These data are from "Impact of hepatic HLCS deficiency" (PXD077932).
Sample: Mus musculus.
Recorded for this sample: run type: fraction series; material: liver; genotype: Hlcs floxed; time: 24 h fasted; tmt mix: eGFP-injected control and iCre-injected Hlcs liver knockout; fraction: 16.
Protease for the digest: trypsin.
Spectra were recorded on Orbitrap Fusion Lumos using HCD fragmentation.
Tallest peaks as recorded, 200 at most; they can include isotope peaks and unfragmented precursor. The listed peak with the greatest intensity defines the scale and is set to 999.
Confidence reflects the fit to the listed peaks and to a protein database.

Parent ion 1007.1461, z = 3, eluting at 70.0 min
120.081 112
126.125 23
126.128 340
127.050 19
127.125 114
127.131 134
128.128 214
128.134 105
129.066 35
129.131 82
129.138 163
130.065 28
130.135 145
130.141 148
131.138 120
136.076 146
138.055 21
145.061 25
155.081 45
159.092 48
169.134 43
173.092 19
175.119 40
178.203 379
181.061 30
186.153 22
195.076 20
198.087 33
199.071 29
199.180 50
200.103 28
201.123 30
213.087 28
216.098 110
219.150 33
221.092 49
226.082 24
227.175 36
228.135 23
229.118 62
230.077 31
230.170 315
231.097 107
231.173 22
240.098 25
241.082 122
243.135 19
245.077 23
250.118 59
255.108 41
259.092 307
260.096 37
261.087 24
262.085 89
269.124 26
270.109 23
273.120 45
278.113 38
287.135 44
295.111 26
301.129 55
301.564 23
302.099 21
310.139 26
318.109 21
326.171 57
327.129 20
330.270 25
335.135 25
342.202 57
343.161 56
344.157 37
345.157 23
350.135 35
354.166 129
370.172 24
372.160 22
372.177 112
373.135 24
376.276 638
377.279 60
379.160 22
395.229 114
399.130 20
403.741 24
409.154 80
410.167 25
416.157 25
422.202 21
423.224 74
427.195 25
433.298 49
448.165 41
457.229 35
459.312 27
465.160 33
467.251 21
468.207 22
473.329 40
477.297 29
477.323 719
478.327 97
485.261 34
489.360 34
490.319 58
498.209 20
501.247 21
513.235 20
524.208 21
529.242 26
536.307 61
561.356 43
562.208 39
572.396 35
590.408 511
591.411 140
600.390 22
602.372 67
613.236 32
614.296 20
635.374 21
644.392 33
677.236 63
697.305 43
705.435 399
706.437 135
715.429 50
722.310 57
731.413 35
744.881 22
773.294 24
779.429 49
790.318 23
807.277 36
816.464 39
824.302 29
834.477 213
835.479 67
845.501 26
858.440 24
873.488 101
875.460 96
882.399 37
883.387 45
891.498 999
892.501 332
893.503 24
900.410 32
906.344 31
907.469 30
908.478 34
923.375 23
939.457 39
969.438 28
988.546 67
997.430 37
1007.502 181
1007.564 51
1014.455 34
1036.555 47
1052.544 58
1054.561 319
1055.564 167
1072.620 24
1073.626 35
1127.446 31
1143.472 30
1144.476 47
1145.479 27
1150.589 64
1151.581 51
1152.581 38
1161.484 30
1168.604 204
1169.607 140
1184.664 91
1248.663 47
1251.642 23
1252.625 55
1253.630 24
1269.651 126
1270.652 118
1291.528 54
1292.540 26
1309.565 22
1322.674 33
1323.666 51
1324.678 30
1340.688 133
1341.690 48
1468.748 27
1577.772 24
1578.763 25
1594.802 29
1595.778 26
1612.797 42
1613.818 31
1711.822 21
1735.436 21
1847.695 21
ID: EEILDNWNM(ox)FVGSQATNYGEDLTK(tmt)
Chance of being right: 99%
Chemical formula: C129[13C]4H200N31[15N]O46S
Theoretical neutral mass: 3018.4120 Da
Precursor error: +1.5 ppm
Matched intensity: 75%
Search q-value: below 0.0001
Protein match: Reticulocalbin-1 (Rcn1, Q05186)
Organism: Mus musculus
Residues whose order the peaks leave open: D5-W7, F10-V11, G12-S13
Marked peaks:
120.081 imm F
126.125 tag reporter
126.128 tag reporter
127.050 internal-GS-H2O
127.125 tag reporter
127.131 tag reporter
128.128 tag reporter
128.134 tag reporter
129.131 tag reporter
129.138 tag reporter
130.135 tag reporter
130.141 tag reporter
131.138 tag reporter
136.076 imm Y
145.061 internal-GS
155.081 internal-AT-H2O
159.092 imm W
173.092 internal-AT
198.087 internal-SQ-H2O
199.180 internal-IL-CO
200.103 internal-QA
201.123 internal-LD-CO
216.098 internal-SQ
221.092 internal-YG
227.175 internal-IL
229.118 internal-LD
230.077 internal-DN
230.170 cleaved tag
231.097 a2
231.173 cleaved tag isotope
241.082 b2-H2O
243.135 internal-EI
245.077 internal-ED
250.118 internal-NY-CO
255.108 internal-GSQ-H2O
259.092 b2
260.096 b2 isotope
262.085 internal-NM(ox)
269.124 internal-SQA-H2O
273.120 internal-GSQ
278.113 internal-NY
287.135 internal-SQA
295.111 internal-M(ox)F
301.129 internal-NW
302.099 internal-GED
335.135 internal-NYG
342.202 internal-ILD
343.161 internal-LDN
344.157 internal-GSQA
350.135 internal-YGE
354.166 b3-H2O
372.177 b3
376.276 y1
377.279 y1 isotope
379.160 internal-TNY
409.154 internal-NM(ox)F
416.157 internal-DNW
448.165 internal-WNM(ox)
459.312 y2-H2O
465.160 internal-YGED
467.251 b4-H2O
477.323 y2
478.327 y2 isotope
485.261 b4
529.242 internal-LDNW
562.208 internal-NWNM(ox)
572.396 y3-H2O
590.408 y3
591.411 y3 isotope
697.305 b6-NH3
705.435 y4
706.437 y4 isotope
816.464 y5-H2O
834.477 y5
835.479 y5 isotope
873.488 y6-H2O
882.399 b7-H2O
883.387 b7-NH3
891.498 y6
892.501 y6 isotope
893.503 y6 2nd isotope
900.410 b7
997.430 b8-NH3
1014.455 b8
1036.555 y7-H2O
1054.561 y7
1055.564 y7 isotope
1143.472 b9-H2O
1150.589 y8-H2O
1161.484 b9
1168.604 y8
1169.607 y8 isotope
1251.642 y9-H2O
1252.625 y9-NH3
1253.630 y9-NH3 isotope
1269.651 y9
1270.652 y9 isotope
1291.528 b10-NH3
1292.540 b10-NH3 isotope
1322.674 y10-H2O
1323.666 y10-NH3
1324.678 y10-NH3 isotope
1340.688 y10
1341.690 y10 isotope
1468.748 y11
1594.802 y13-H2O
1595.778 y13-NH3
1612.797 y13